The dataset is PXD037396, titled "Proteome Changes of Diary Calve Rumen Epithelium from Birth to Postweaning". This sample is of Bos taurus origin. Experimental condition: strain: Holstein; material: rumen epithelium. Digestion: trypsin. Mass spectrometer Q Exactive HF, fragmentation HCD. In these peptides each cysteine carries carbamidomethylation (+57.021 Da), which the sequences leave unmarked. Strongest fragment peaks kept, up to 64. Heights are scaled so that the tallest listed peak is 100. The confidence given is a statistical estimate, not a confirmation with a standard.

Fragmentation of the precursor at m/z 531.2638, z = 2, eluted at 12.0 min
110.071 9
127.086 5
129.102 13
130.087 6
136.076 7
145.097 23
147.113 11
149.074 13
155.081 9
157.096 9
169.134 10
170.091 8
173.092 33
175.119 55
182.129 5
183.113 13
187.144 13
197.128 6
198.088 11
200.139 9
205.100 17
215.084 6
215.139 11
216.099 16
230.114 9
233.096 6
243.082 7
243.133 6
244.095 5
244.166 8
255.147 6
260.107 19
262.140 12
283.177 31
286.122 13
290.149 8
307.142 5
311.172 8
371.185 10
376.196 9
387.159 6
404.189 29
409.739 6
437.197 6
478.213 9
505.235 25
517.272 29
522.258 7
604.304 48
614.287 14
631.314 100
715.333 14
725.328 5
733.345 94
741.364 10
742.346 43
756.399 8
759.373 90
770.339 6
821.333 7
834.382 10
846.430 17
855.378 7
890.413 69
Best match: GGTIEVENSR (firm)
Modified residues: none; Molecular formula: C42H72N14O18; Precursor mass error: -1.7 ppm; Explained intensity: 27%; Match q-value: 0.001; Species: Bos taurus; Order taken from the database: G1-T3, N8-S9
Explained peaks:
- y1 +R, 175.119
- y3 +NS, 376.196
- y4 +E, 505.235
- y5 +V, 604.304
- y6 +E, 733.345
- y7 +I, 846.430
- b3 +GGT, 216.099
- y6-H2O, 715.333
- b3-H2O, 198.088
- b4-H2O, 311.172
- p-H2O++, 522.258